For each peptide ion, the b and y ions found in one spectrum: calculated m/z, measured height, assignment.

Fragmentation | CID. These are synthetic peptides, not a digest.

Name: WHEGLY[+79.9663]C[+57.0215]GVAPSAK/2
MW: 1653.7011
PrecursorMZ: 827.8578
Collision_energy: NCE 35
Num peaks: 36
305.182 40 y3
315.184 40 y7^2
324.146 689 b2
395.200 30 y8^2
402.235 659 y4
453.188 370 b3
473.272 380 y5
510.210 50 b4
513.681 50 b7^2
516.715 20 y9^2
542.191 30 b8^2
572.340 90 y6
573.257 929 y10^2
591.726 50 b9^2
601.767 40 y11^2
623.294 320 b5
627.244 50 b10^2
629.362 140 y7
666.289 60 y12^2
675.771 70 b11^2
719.286 130 b12^2
734.818 799 y13^2
754.805 140 b13^2
789.392 350 y8
866.323 190 b6
1026.354 120 b7
1032.422 440 y9
1083.375 80 b8
1145.506 120 y10
1182.444 679 b9
1202.528 809 y11
1253.481 999 b10
1331.570 420 y12
1350.534 50 b11
1437.566 20 b12
1508.603 50 b13

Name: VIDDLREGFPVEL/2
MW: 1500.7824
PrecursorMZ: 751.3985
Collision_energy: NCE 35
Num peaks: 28
261.145 40 y2
328.187 20 b3
356.703 10 b6^2
443.214 20 b4
457.266 519 y4
523.269 30 b9^2
530.295 20 y9^2
556.298 30 b5
571.796 50 b10^2
587.809 20 y10^2
604.334 100 y5
621.330 100 b11^2
645.322 20 y11^2
661.356 30 y6
685.851 569 b12^2
701.864 40 y12^2
712.399 80 b6
790.398 40 y7
841.441 50 b7
898.463 110 b8
946.499 60 y8
1045.531 999 b9
1059.583 30 y9
1142.584 10 b10
1174.610 30 y10
1241.652 210 b11
1289.637 60 y11
1370.695 10 b12

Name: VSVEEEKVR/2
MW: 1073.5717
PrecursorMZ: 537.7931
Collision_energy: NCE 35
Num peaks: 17
175.119 60 y1
187.108 40 b2
274.187 80 y2
330.687 20 y5^2
395.209 110 y6^2
402.282 170 y3
415.219 30 b4
444.743 599 y7^2
488.259 999 y8^2
531.325 100 y4
660.367 370 y5
673.304 30 b6
789.410 509 y6
801.399 30 b7
888.479 210 y7
900.467 80 b8
975.511 80 y8

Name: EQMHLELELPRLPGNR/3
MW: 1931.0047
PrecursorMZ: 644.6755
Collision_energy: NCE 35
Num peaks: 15
389.149 10 b3
405.241 20 y7^2
443.236 10 y4
461.783 150 y8^2
526.208 40 b4
556.320 10 y5
582.846 60 y10^2
639.292 999 b5
647.367 40 y11^2
703.909 170 y12^2
768.334 10 b6
772.439 130 y13^2
837.959 110 y14^2
879.454 10 b15^2
1010.461 20 b8

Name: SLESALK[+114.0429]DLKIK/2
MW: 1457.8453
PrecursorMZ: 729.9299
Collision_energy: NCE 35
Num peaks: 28
260.197 270 y2
330.166 130 b3
388.292 230 y3
417.198 130 b4
422.232 30 b7^2
429.774 60 y6^2
486.316 270 y7^2
488.235 200 b5
501.376 509 y4
521.835 170 y8^2
536.288 160 b9^2
565.351 799 y9^2
600.335 300 b10^2
601.319 859 b6
616.403 999 y5
629.872 939 y10^2
656.877 460 b11^2
686.414 430 y11^2
843.457 410 b7
858.541 569 y6
958.484 390 b8
971.625 749 y7
1042.662 320 y8
1071.568 350 b9
1129.694 330 y9
1199.663 340 b10
1258.737 170 y10
1312.747 430 b11

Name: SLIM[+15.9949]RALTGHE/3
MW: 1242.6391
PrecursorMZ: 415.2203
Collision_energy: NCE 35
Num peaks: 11
201.123 110 b2
314.207 20 b3
342.141 20 y3
344.694 30 b6^2
392.209 30 y7^2
401.236 40 b7^2
443.188 80 y4
465.727 170 y8^2
522.269 999 y9^2
556.273 30 y5
688.381 20 b6

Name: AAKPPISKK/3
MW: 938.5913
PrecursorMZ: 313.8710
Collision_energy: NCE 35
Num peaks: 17
143.081 171 b2
147.113 73 y1
181.624 24 y3^2
233.145 366 b5^2
271.176 24 b3
286.692 24 y5^2
289.687 122 b6^2
335.218 244 y6^2
362.240 999 y3
368.229 122 b4
397.250 49 b8^2
399.266 926 y7^2
434.784 926 y8^2
465.282 244 b5
475.324 97 y4
572.377 24 y5
669.429 49 y6